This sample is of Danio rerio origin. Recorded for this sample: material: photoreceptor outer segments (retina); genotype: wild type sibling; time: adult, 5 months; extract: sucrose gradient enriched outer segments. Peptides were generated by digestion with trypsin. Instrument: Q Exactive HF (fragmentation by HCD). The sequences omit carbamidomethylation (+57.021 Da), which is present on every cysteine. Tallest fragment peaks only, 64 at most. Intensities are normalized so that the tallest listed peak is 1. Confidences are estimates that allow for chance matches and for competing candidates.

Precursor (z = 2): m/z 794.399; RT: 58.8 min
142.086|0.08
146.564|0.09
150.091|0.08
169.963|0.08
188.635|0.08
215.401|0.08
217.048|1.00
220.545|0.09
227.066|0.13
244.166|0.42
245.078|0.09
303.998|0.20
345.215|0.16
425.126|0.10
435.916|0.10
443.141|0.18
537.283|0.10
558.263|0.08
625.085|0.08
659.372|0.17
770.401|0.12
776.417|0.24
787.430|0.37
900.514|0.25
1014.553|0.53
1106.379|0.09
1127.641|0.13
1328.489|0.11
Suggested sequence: EDESLNIQNSLTPK - very strong
Organism: Danio rerio
Residues whose order the peaks leave open: E1-D2, E3-S4, N9-L11, P13-K14
Fragment assignments: 227.066 b2-18, 244.166 y2, 245.078 b2, 345.215 y3, 443.141 b4-18, 659.372 y6, 770.401 y7-17, 787.430 y7, 900.514 y8, 1014.553 y9, 1127.641 y10